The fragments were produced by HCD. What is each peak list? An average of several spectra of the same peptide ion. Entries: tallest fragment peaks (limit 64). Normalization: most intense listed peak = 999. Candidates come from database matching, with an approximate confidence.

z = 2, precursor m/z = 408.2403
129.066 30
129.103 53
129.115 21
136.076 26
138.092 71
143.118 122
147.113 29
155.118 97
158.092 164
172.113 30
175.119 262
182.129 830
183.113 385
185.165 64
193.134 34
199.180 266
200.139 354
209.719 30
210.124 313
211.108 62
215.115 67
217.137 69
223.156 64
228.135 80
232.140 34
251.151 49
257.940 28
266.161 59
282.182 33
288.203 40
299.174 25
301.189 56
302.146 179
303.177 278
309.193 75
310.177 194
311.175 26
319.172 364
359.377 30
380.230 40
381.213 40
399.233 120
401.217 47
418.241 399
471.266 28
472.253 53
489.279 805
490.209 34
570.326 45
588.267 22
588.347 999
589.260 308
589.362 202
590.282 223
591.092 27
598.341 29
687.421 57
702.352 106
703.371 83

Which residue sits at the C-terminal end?
Arginine (R).

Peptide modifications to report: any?
No.

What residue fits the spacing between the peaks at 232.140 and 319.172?
Peak-to-peak difference 87.032; matches serine (S), residue mass 87.032.

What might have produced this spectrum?
QVVAVSGR - 0.99

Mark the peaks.
y6 = 588.347, y5 = 489.279, y4 = 418.241, y3 = 319.172, a2 = 200.139, b2-H2O = 210.124, y1 = 175.119, b3-NH3 = 310.177, y3-NH3 = 302.146, y1-NH3 = 158.092, parent-H2O^2 = 399.233, b2 = 228.135, b3-H2O = 309.193, y2-NH3 = 215.115, b2-NH3 = 211.108, y7 = 687.421, y5-NH3 = 472.253, y4-NH3 = 401.217, b4-NH3 = 381.213, b4-H2O = 380.230, y2 = 232.140, y5-H2O = 471.266, b3-NH3 iso1 = 311.175, imm. R = 129.115

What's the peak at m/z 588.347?
The m/z 588.347 peak is y6, meaning the last 6 residues (VAVSGR), charge 1+.